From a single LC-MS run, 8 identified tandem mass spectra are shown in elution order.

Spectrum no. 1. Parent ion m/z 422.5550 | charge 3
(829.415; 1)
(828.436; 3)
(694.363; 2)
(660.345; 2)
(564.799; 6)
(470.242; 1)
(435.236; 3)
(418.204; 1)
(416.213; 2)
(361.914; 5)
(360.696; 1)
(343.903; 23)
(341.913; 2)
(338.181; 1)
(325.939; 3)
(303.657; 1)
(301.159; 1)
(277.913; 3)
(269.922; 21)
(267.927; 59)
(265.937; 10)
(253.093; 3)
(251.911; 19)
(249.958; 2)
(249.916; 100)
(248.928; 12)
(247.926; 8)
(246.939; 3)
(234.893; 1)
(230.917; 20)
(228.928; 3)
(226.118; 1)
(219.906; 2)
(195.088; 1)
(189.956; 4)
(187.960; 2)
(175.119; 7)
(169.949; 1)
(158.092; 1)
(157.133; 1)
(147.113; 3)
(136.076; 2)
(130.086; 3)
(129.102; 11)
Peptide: HGSRPAPQPYR
Estimated probability: 90%
Other candidates: none found
Chemical formula: C55H84N20O15 | Precursor mass error: +0.5 ppm | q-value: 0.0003 | Residues the ladder does not order: S3-R4, P5-A6, P7-Q8
Peak annotations: 175.12 (y1 +R) | 338.18 (y2 +Y) | 435.24 (y3 +P) | 660.35 (y5 +PQ) | 828.44 (y7 +PA) | 564.80 (y10++ +GSR) | 195.09 (b2 +HG) | 303.66 (b6++) | 416.21 (b8++ +PQ) | 158.09 (y1-NH3) | 418.20 (y3-NH3) | 136.08 (immonium Y)

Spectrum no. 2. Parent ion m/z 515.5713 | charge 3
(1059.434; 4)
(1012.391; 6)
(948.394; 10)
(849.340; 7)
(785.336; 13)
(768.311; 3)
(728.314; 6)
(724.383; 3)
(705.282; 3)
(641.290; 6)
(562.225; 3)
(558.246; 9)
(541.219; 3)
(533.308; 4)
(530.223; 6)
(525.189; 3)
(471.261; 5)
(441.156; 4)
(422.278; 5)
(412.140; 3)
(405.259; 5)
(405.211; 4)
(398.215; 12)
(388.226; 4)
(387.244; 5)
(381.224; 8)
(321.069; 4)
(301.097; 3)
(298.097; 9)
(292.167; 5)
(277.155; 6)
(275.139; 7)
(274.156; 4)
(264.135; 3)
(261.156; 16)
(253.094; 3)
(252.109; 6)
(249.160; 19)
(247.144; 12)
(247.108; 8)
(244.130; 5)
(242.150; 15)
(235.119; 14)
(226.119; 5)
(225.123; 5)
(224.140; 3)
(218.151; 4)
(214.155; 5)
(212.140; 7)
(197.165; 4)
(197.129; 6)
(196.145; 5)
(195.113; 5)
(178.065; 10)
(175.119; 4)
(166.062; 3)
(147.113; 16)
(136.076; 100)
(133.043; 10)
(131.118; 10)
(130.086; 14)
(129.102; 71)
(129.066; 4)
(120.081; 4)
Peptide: KYLQYGSM(ox)C(cam)HNK
Estimated probability: 99%
Other candidates: none found
Chemical formula: C66H101N19O20S2 | Precursor mass error: +0.6 ppm | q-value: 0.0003 | Residues the ladder does not order: K1-Y2, L3-Q4, G6-S7
Peak annotations: 147.11 (y1 +K) | 261.16 (y2 +N) | 398.22 (y3 +H) | 558.25 (y4 +C(cam)) | 705.28 (y5 +M(ox)) | 849.34 (y7 +GS) | 1012.39 (y8 +Y) | 292.17 (b2 +KY) | 533.31 (b4 +LQ) | 129.10 (y1-H2O) | 130.09 (y1-NH3) | 244.13 (y2-NH3) | 541.22 (y4-NH3) | 728.31 (y6-CH4SO) | 785.34 (y7-CH4SO) | 948.39 (y8-CH4SO) | 274.16 (b2-H2O) | 275.14 (b2-NH3) | 388.23 (b3-NH3) | 405.21 (int. YLQ) | 412.14 (int. C(cam)HN) | 133.04 (immonium C(cam)) | 136.08 (immonium Y)

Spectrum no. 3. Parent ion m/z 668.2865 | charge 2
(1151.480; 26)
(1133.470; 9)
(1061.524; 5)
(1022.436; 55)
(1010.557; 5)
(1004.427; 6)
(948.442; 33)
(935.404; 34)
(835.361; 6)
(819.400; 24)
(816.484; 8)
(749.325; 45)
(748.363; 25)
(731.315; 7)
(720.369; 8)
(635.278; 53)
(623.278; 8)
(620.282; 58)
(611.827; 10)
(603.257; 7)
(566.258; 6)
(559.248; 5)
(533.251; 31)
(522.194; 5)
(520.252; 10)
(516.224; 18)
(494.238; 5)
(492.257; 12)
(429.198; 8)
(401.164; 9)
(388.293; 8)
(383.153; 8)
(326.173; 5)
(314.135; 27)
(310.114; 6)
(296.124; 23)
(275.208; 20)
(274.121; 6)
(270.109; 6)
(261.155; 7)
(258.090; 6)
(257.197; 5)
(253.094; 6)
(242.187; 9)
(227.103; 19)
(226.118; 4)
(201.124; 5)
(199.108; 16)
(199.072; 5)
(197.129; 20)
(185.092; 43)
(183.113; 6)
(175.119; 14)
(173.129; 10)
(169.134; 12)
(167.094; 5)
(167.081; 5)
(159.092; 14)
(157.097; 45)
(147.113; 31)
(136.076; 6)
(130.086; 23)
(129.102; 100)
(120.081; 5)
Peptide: SPESWESPC(cam)TR
Estimated probability: 99%
Other candidates: none found
Chemical formula: C55H82N16O21S | Precursor mass error: +1.7 ppm | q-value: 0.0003 | Residues the ladder does not order: S1-P2, P8-T10
Peak annotations: 175.12 (y1 +R) | 533.25 (y4 +PC(cam)T) | 620.28 (y5 +S) | 749.33 (y6 +E) | 935.40 (y7 +W) | 1022.44 (y8 +S) | 1151.48 (y9 +E) | 185.09 (b2 +SP) | 314.14 (b3 +E) | 401.16 (b4 +S) | 516.22 (y4-NH3) | 603.26 (y5-NH3) | 731.32 (y6-H2O) | 1004.43 (y8-H2O) | 1133.47 (y9-H2O) | 167.08 (b2-H2O) | 296.12 (b3-H2O) | 383.15 (b4-H2O) | 157.10 (a2) | 199.11 (int. PE-CO) | 227.10 (int. PE) | 258.09 (int. PC(cam)) | 274.12 (int. SW) | 159.09 (immonium W)

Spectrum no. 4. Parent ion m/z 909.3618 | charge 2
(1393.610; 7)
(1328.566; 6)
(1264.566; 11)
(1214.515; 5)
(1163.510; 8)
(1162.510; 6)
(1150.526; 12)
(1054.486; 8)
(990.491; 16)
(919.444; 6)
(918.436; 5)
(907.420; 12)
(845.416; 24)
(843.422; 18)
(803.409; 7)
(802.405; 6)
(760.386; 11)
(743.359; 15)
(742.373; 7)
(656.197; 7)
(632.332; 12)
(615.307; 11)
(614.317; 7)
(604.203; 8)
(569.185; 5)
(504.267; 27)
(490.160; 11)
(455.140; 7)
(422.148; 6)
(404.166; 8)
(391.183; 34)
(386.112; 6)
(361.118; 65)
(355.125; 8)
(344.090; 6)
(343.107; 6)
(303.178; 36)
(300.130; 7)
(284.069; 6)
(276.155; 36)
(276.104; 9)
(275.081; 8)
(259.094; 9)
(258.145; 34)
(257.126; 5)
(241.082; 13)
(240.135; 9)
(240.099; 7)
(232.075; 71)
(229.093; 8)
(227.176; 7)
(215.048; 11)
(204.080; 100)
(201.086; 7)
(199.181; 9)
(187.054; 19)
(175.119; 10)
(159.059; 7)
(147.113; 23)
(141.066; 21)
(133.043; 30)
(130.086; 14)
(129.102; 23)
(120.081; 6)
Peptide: C(cam)AEENC(cam)FM(ox)QQLDEK
Estimated probability: 99%
Other candidates: none found
Chemical formula: C72H112N20O29S3 | Precursor mass error: +1.3 ppm | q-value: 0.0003 | Residues the ladder does not order: C1-A2
Peak annotations: 147.11 (y1 +K) | 276.16 (y2 +E) | 391.18 (y3 +D) | 504.27 (y4 +L) | 632.33 (y5 +Q) | 760.39 (y6 +Q) | 907.42 (y7 +M(ox)) | 1054.49 (y8 +F) | 1214.52 (y9 +C(cam)) | 1328.57 (y10 +N) | 232.08 (b2 +C(cam)A) | 361.12 (b3 +E) | 490.16 (b4 +E) | 604.20 (b5 +N) | 129.10 (y1-H2O) | 130.09 (y1-NH3) | 258.15 (y2-H2O) | 614.32 (y5-H2O) | 742.37 (y6-H2O) | 743.36 (y6-NH3) | 843.42 (y7-CH4SO) | 990.49 (y8-CH4SO) | 1150.53 (y9-CH4SO) | 1264.57 (y10-CH4SO) | 1393.61 (y11-CH4SO) | 343.11 (b3-H2O) | 133.04 (a1) | 204.08 (a2) | 201.09 (int. AE) | 241.08 (int. EE-H2O) | 257.13 (int. QQ) | 259.09 (int. EE) | 275.08 (int. NC(cam)) | 276.10 (int. M(ox)Q) | 422.15 (int. NC(cam)F) | 455.14 (int. C(cam)FM(ox)) | 569.19 (int. NC(cam)FM(ox)) | 120.08 (immonium F)

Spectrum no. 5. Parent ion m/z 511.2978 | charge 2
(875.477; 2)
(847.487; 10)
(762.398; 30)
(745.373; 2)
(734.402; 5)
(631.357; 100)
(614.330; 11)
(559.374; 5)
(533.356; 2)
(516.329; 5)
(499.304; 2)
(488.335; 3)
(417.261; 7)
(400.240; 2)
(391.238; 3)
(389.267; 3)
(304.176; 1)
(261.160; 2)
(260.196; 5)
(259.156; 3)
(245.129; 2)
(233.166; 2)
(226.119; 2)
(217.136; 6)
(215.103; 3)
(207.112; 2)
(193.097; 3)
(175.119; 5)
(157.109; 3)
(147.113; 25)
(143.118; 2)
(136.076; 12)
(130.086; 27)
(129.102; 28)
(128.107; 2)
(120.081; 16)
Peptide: RFIVDMIK
Estimated probability: 99%
Other candidates: none found
Chemical formula: C47H80N12O11S | Precursor mass error: +2.0 ppm | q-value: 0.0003 | Residues the ladder does not order: R1-F2
Peak annotations: 147.11 (y1 +K) | 260.20 (y2 +I) | 391.24 (y3 +M) | 304.18 (b2 +RF) | 417.26 (b3 +I) | 516.33 (b4 +V) | 631.36 (b5 +D) | 762.40 (b6 +M) | 875.48 (b7 +I) | 129.10 (y1-H2O) | 130.09 (y1-NH3) | 499.30 (b4-NH3) | 614.33 (b5-NH3) | 745.37 (b6-NH3) | 389.27 (a3) | 488.34 (a4) | 734.40 (a6) | 847.49 (a7) | 215.10 (int. VD) | 233.17 (int. FI-CO) | 261.16 (int. FI) | 120.08 (immonium F)

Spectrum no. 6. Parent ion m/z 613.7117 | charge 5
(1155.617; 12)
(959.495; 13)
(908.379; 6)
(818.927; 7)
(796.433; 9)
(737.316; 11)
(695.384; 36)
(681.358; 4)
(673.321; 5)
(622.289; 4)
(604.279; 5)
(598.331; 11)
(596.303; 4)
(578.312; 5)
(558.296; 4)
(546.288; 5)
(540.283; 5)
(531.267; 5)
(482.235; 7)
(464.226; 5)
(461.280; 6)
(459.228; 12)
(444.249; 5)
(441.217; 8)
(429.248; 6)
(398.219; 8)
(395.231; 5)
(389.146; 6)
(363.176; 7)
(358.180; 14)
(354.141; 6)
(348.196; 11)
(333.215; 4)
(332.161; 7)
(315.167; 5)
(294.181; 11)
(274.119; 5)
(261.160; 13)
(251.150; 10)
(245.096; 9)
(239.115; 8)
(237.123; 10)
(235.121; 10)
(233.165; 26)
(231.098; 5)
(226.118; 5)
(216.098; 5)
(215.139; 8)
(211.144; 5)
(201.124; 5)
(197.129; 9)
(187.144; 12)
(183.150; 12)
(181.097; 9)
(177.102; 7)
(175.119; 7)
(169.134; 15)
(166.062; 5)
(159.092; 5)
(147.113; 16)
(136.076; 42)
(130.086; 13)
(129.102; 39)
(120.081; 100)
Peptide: M(ox)PITYDNGFLFIHTDKPVYTPHQSVK
Estimated probability: 99%
Other candidates: none found
Chemical formula: C142H210N34O40S | Precursor mass error: +1.9 ppm | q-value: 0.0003 | Residues the ladder does not order: M1-P2, N7-G8, F9-I12, H13-K16, P17-V18, H22-Q23, S24-V25
Peak annotations: 147.11 (y1 +K) | 333.22 (y3 +SV) | 598.33 (y5 +HQ) | 695.38 (y6 +P) | 348.20 (y6++) | 796.43 (y7 +T) | 959.50 (y8 +Y) | 1155.62 (y10 +PV) | 578.31 (y10++) | 818.93 (y14++) | 546.29 (y14+++) | 245.10 (b2 +M(ox)P) | 358.18 (b3 +I) | 459.23 (b4 +T) | 622.29 (b5 +Y) | 737.32 (b6 +D) | 908.38 (b8 +NG) | 129.10 (y1-H2O) | 130.09 (y1-NH3) | 444.25 (y4-NH3) | 181.10 (b2-CH4SO) | 294.18 (b3-CH4SO) | 395.23 (b4-CH4SO) | 441.22 (b4-H2O) | 558.30 (b5-CH4SO) | 604.28 (b5-H2O) | 673.32 (b6-CH4SO) | 169.13 (int. PV-CO) | 183.15 (int. PI-CO) | 187.14 (int. IT-CO) | 197.13 (int. PV) | 211.14 (int. PI) | 215.14 (int. IT) | 216.10 (int. QS) | 233.17 (int. FL-CO) | 235.12 (int. PH) | 239.12 (int. HT) | 251.15 (int. IH) | 261.16 (int. FL) | 315.17 (int. QSV) | 354.14 (int. HTD) | 363.18 (int. PHQ) | 398.22 (int. FIH) | 464.23 (int. TPHQ) | 482.24 (int. HTDK) | 120.08 (immonium F) | 136.08 (immonium Y)

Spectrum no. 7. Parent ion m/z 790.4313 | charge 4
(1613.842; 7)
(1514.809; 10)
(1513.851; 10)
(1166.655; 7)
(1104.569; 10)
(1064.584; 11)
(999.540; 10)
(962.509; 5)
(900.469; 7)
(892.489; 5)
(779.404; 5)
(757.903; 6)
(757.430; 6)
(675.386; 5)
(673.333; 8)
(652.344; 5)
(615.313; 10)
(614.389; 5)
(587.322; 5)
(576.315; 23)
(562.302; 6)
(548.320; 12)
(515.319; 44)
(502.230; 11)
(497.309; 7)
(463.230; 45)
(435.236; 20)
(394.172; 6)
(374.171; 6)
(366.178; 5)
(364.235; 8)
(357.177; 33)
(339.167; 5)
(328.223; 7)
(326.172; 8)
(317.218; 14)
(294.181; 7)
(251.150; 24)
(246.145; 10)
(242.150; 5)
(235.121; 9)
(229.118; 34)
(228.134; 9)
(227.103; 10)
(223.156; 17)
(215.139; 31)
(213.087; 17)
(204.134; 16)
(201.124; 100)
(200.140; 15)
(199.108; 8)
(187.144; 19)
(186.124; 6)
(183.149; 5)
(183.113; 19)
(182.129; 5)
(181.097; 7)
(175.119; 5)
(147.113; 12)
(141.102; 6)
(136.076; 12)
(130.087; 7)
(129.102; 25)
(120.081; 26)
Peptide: DLQVPDLHIPEFQLPHISHTVQVPTLGK
Estimated probability: 90%
Other candidates: none found
Chemical formula: C145H228N38O41 | Precursor mass error: +1.2 ppm | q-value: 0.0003 | Residues the ladder does not order: D1-L2, V4-I9, P10-L14, P15-I17, S18-Q22, P24-T25
Peak annotations: 147.11 (y1 +K) | 204.13 (y2 +G) | 317.22 (y3 +L) | 515.32 (y5 +PT) | 614.39 (y6 +V) | 1166.66 (y11) | 1513.85 (y14 +PHI) | 757.43 (y14++) | 1064.58 (y19++) | 229.12 (b2 +DL) | 357.18 (b3 +Q) | 129.10 (y1-H2O) | 130.09 (y1-NH3) | 186.12 (y2-H2O) | 497.31 (y5-H2O) | 339.17 (b3-H2O) | 201.12 (a2) | 326.17 (int. PDL) | 364.24 (int. LHI) | 366.18 (int. DLH) | 374.17 (int. PEF) | 435.24 (int. PHIS) | 463.23 (int. PDLH) | 502.23 (int. PEFQ) | 576.32 (int. PDLHI) | 615.31 (int. PEFQL) | 120.08 (immonium F)

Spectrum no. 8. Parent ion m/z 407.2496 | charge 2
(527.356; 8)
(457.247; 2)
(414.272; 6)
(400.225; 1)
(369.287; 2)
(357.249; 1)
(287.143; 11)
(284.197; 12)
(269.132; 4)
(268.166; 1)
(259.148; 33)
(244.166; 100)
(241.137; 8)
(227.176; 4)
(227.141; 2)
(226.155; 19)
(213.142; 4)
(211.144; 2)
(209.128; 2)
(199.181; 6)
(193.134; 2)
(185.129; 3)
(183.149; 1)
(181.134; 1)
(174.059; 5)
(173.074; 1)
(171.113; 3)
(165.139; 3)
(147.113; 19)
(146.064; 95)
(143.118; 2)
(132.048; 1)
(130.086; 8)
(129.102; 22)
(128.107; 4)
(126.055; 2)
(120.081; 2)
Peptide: (ac)-MLLLGPK
Estimated probability: 90%
Other candidates: (ac)-MLLGLPK (prob. 10%)
Two adjacent residues could be the other way round.
Chemical formula: C38H68N8O9S | Precursor mass error: +2.0 ppm | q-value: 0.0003 | Residues the ladder does not order: L4-G5
Peak annotations (first sequence): 147.11 (y1 +K) | 244.17 (y2 +P) | 414.27 (y4 +LG) | 527.36 (y5 +L) | 174.06 (b1 +(ac)-M) | 287.14 (b2 +L) | 400.23 (b3 +L) | 129.10 (y1-H2O) | 130.09 (y1-NH3) | 226.16 (y2-H2O) | 227.14 (y2-NH3) | 269.13 (b2-H2O) | 146.06 (a1) | 259.15 (a2) | 143.12 (int. LG-CO) | 171.11 (int. LG) | 199.18 (int. LL-CO) | 227.18 (int. LL) | 268.17 (int. LGP) | 284.20 (int. LLG)

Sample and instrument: Peptides were produced with trypsin as the protease. Instrument = Q Exactive; fragmentation = HCD.